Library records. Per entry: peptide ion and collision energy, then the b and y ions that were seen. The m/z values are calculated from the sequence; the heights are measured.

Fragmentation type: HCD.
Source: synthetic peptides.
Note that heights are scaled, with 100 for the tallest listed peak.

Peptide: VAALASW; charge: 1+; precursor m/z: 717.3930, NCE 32
171.113 30 (b2)
205.097 19 (y1)
242.150 100 (b3)
292.129 31 (y2)
355.234 26 (b4)
363.166 6 (y3)
426.271 8 (b5)
476.250 2 (y4)
513.303 2 (b6)

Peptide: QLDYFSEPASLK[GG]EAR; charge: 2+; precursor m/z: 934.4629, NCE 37
175.119 9 (y1)
242.150 10 (b2)
246.156 11 (y2)
357.177 14 (b3)
375.199 4 (y3)
493.275 2 (y8++)
617.337 6 (y4)
730.421 6 (y5)
817.453 9 (y6)
888.490 6 (y7)
985.543 100 (y8)
1114.585 16 (y9)
1201.617 49 (y10)
1348.686 25 (y11)
1511.749 11 (y12)
1626.776 9 (y13)

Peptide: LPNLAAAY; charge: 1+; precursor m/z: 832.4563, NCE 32
182.081 6 (y1)
211.144 100 (b2)
253.118 23 (y2)
324.155 4 (y3)
325.187 77 (b3)
395.193 10 (y4)
438.271 21 (b4)
508.277 2 (y5)
509.308 43 (b5)
580.345 43 (b6)
651.382 22 (b7)

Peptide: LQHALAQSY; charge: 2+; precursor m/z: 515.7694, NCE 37
182.081 100 (y1)
242.150 4 (b2)
269.113 50 (y2)
317.687 2 (b6++)
379.209 36 (b3)
450.246 46 (b4)
563.330 34 (b5)
634.367 31 (b6)
762.426 7 (b7)
849.458 2 (b8)